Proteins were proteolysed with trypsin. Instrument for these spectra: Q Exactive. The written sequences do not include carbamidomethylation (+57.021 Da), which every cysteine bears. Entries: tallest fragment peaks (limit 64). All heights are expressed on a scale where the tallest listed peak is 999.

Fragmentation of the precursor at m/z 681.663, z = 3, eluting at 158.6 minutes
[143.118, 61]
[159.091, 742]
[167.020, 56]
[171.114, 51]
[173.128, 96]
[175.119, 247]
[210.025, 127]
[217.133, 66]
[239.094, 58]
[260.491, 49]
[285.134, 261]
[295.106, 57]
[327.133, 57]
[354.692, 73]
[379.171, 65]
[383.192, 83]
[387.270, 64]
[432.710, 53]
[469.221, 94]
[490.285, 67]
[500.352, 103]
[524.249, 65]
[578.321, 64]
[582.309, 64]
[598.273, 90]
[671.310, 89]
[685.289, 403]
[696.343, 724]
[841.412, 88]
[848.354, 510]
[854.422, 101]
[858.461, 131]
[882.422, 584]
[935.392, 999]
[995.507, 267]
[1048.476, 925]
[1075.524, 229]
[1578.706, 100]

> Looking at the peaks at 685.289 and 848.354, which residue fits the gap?
Peak-to-peak difference 163.065; matches tyrosine (Y), residue mass 163.063.

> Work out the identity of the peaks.
- y1 +R, 175.12
- y4 +EYM, 598.27
- y5 +S, 685.29
- y6 +Y, 848.35
- y7 +S, 935.39
- y8 +I, 1048.48
- b2 +HF, 285.13
- b4 +PS, 469.22
- b5 +I, 582.31
- b6 +N, 696.34
- b7 +W, 882.42
- b8 +L, 995.51
- b7-H2O++, 432.71
- immonium W, 159.09

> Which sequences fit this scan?
HFPSINWLISYSEYMR (99%)

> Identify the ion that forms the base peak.
The peak at m/z 935.392 is the ion y7, which here means the last 7 residues (SYSEYMR), charge 1+.

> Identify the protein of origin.
V-type proton ATPase catalytic subunit A (vha-13, Q9XW92), residues 433 to 448.